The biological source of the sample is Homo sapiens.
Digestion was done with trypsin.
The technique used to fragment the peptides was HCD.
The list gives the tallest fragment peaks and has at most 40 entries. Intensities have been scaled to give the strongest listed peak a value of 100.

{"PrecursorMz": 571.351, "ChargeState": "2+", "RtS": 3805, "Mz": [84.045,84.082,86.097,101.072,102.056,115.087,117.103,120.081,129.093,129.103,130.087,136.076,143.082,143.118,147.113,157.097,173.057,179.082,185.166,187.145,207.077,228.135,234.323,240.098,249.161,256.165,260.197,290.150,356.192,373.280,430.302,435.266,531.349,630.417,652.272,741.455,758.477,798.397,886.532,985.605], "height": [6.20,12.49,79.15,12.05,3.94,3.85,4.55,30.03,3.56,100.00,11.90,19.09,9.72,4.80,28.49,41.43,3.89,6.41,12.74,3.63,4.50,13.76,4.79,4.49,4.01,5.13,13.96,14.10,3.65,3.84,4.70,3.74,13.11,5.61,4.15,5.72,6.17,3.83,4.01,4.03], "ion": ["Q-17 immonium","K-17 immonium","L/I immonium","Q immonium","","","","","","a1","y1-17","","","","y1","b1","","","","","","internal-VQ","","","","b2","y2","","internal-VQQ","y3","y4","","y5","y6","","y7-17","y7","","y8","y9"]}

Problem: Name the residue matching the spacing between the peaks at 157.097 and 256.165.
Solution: The gap amounts to 99.068; the matching residue is valine (V) at residue mass 99.068.

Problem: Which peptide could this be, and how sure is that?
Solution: [Carbamyl]-IVQQVTGILK (high, 99%)

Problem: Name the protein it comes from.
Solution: Proton-coupled zinc antiporter SLC30A5 (SLC30A5, Q8TAD4), residues 706 to 715.

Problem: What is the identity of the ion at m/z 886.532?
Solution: The m/z 886.532 peak is y8, meaning the last 8 residues (QQVTGILK), charge 1+.